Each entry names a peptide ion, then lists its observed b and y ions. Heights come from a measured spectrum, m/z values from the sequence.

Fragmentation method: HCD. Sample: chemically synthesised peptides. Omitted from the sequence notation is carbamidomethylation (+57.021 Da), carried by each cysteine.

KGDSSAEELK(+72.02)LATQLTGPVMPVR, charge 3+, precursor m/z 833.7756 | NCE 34
175.119 26 y(1)
186.124 3 b(2)
301.151 9 b(3)
349.705 7 y(6)++
371.240 32 y(3)
502.281 16 y(4)
546.252 4 b(6)
559.272 19 b(10)++
601.349 4 y(5)
615.814 9 b(11)++
651.333 4 b(12)++
675.294 7 b(7)
698.402 42 y(6)
701.857 8 b(13)++
755.423 76 y(7)
804.337 14 b(8)
822.428 8 b(15)++
856.471 100 y(8)
917.421 32 b(9)
969.555 46 y(9)
1097.614 20 y(10)
1117.537 55 b(10)
1198.661 24 y(11)
1230.621 29 b(11)
1269.698 14 y(12)
1301.658 15 b(12)
1382.782 7 y(13)
1402.706 6 b(13)
1530.765 4 b(14)

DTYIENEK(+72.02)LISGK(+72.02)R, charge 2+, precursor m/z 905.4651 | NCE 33
175.119 20 y(1)
217.082 16 b(2)
375.235 6 y(2)
380.145 30 b(3)
432.257 28 y(3)
493.229 8 b(4)
519.289 85 y(4)
622.272 4 b(5)
632.373 47 y(5)
745.457 52 y(6)
865.357 7 b(7)
945.573 50 y(7)
1065.474 3 b(8)
1074.615 27 y(8)
1188.658 74 y(9)
1317.701 100 y(10)
1430.785 25 y(11)
1593.848 5 y(12)

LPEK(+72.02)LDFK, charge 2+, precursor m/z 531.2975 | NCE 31
147.113 31 y(1)
211.144 6 b(2)
294.181 66 y(2)
340.187 5 b(3)
409.208 4 y(3)
458.245 9 b(7)++
474.755 100 y(7)++
522.292 14 y(4)
540.303 10 b(4)
653.387 2 b(5)
722.408 8 y(5)
768.414 14 b(6)
851.451 15 y(6)
915.482 1 b(7)
948.504 24 y(7)

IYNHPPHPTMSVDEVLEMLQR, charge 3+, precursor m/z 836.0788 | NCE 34
175.119 100 y(1)
277.155 23 b(2)
391.198 17 b(3)
528.257 28 b(4)
547.302 19 y(4)
638.301 13 b(11)++
676.345 19 y(5)
789.429 25 y(6)
859.404 27 b(15)++
859.421 27 b(7)
1017.540 19 y(8)
1132.567 42 y(9)

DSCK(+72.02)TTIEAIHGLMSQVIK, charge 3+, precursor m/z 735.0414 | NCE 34
147.113 87 y(1)
203.066 34 b(2)
260.197 71 y(2)
506.784 46 y(9)++
574.356 16 y(5)
598.845 19 y(11)++
663.366 19 y(12)++
705.396 21 y(6)
719.908 18 y(13)++
770.432 49 y(14)++
820.956 45 y(15)++
875.502 100 y(8)
1012.561 94 y(9)
1125.645 74 y(10)
1196.682 34 y(11)

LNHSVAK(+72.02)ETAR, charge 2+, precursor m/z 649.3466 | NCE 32
175.119 52 y(1)
228.134 15 b(2)
365.193 65 b(3)
423.738 12 y(7)++
452.225 21 b(4)
467.254 1 y(8)++
476.246 16 y(4)
476.248 16 b(8)++
526.772 74 b(9)++
535.783 92 y(9)++
551.294 14 b(5)
592.805 2 y(10)++
622.331 3 b(6)
676.362 36 y(5)
747.400 94 y(6)
822.447 4 b(7)
846.468 67 y(7)
933.500 100 y(8)
1070.559 30 y(9)

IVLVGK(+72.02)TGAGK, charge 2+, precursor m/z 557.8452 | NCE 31
147.113 5 y(1)
204.134 5 y(2)
213.160 100 b(2)
275.171 4 y(3)
317.182 1 y(6)++
326.244 27 b(3)
332.193 10 y(4)
395.227 5 y(8)++
425.312 1 b(4)
433.241 15 y(5)
451.769 5 y(9)++
456.282 1 b(9)++
501.303 1 y(10)++
633.357 6 y(6)
682.450 1 b(6)
690.378 74 y(7)
789.446 50 y(8)
902.531 68 y(9)
968.578 1 b(10)
1001.599 9 y(10)

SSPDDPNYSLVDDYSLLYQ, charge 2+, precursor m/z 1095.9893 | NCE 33
147.076 89 y(1)
175.071 3 b(2)
310.140 100 y(2)
423.224 4 y(3)
502.178 8 b(5)
713.274 4 b(7)
876.337 21 b(8)
963.369 7 b(9)
1076.453 11 b(10)
1175.521 10 b(11)
1290.548 4 b(12)
1405.575 9 b(13)
1655.671 2 b(15)

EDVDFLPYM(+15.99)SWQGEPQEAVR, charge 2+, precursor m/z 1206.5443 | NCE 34
175.119 82 y(1)
245.077 31 b(2)
345.224 26 y(3)
459.172 26 b(4)
474.267 12 y(4)
606.241 17 b(5)
699.378 100 y(6)
885.442 53 y(8)
1013.501 27 y(9)
1199.580 26 y(10)
1286.612 28 y(11)
1693.764 17 y(14)

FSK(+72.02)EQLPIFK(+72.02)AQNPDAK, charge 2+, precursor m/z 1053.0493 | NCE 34
147.113 9 y(1)
218.150 34 y(2)
235.108 4 b(2)
333.177 5 y(3)
430.230 65 y(4)
435.224 25 b(3)
544.273 31 y(5)
564.266 20 b(4)
672.331 21 y(6)
692.325 9 b(5)
743.368 41 y(7)
805.409 8 b(6)
943.484 18 y(8)
944.478 7 b(15)++
1090.553 26 y(9)
1203.637 4 y(10)
1300.690 100 y(11)
1413.774 12 y(12)
1670.875 4 y(14)

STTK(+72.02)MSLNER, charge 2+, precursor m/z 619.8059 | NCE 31
175.119 37 y(1)
189.087 21 b(2)
290.135 2 b(3)
304.162 10 y(2)
418.204 18 y(3)
475.242 10 y(7)++
490.251 4 b(4)
525.766 16 y(8)++
531.289 15 y(4)
532.750 1 b(9)++
576.290 11 y(9)++
618.321 82 y(5)
621.291 2 b(5)
749.361 100 y(6)
821.407 1 b(7)
949.477 40 y(7)
1050.525 34 y(8)
1064.493 1 b(9)
1151.573 1 y(9)

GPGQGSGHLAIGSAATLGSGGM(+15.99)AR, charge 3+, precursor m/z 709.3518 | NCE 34
155.081 14 b(2)
175.119 28 y(1)
212.103 8 b(3)
340.162 12 b(4)
396.193 5 b(9)++
431.712 15 b(10)++
507.234 21 y(5)
560.281 8 b(13)++
594.266 25 y(6)
651.288 100 y(7)
678.295 17 b(8)
681.842 5 b(16)++
764.372 26 y(8)
791.379 7 b(9)
793.409 4 y(17)++
862.417 21 b(10)
865.420 25 y(9)
936.457 20 y(10)
975.501 22 b(11)
1032.522 7 b(12)
1151.547 9 y(13)
1190.591 10 b(14)
1261.628 11 b(15)

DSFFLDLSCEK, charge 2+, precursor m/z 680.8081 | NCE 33
147.113 23 y(1)
203.066 18 b(2)
276.155 10 y(2)
350.135 26 b(3)
436.186 34 y(3)
497.203 5 b(4)
523.218 48 y(4)
636.302 42 y(5)
751.329 100 y(6)
838.398 6 b(7)
864.413 97 y(7)
1011.482 78 y(8)
1158.550 9 y(9)

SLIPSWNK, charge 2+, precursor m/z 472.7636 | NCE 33
147.113 11 y(1)
201.123 85 b(2)
261.156 22 y(2)
314.207 4 b(3)
316.164 26 y(5)++
372.706 2 y(6)++
447.235 19 y(3)
534.267 22 y(4)
631.320 100 y(5)
744.404 16 y(6)